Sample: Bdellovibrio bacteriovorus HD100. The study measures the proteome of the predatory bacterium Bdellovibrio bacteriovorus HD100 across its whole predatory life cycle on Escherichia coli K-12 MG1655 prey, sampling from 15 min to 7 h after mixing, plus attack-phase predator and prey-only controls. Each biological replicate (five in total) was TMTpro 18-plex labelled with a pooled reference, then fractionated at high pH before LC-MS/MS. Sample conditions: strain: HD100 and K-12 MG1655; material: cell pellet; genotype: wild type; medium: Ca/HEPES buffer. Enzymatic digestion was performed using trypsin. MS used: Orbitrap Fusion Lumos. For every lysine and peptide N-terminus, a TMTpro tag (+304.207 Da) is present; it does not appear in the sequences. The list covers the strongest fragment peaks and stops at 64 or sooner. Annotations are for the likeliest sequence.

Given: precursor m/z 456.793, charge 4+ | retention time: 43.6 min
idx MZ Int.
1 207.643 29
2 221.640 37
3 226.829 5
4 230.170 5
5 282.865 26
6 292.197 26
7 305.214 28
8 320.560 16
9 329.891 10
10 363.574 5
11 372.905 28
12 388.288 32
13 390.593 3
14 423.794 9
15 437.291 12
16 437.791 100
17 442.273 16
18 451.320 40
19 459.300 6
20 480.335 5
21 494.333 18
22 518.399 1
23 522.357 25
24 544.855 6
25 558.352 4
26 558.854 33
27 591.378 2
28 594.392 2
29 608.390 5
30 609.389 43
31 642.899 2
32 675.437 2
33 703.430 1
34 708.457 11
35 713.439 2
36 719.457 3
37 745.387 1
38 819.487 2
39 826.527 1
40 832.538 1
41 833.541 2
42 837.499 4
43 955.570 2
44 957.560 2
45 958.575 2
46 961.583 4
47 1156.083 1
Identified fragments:
451.32,y1 +K
522.36,y2 +A
609.39,y3 +S
708.46,y4 +V
837.50,y5 +E
442.27,b1 +H
221.64,b1++
437.79,b2++ +K
292.20,b2+++
494.33,b3++ +I
329.89,b3+++
558.85,b4++ +E
372.91,b4+++
608.39,b5++ +V
591.38,y3-H2O
819.49,y5-H2O
642.90,b6-H2O++
675.44,int KIE
305.21,cleaved tag
Candidate peptides:
- HKIEVSAK, almost certain, 99%
Formula: C64[13C]21H145N15[15N]6O21
Monoisotopic mass: 1823.1451 Da
Explained intensity: 70%
Backbone bonds with an ion: 7 of 7
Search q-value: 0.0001
Source protein: Type II secretion system protein GspN (Bd1583, Q6MMP3)
Species: Bdellovibrio bacteriovorus
Neutral mass: 1823.143 Da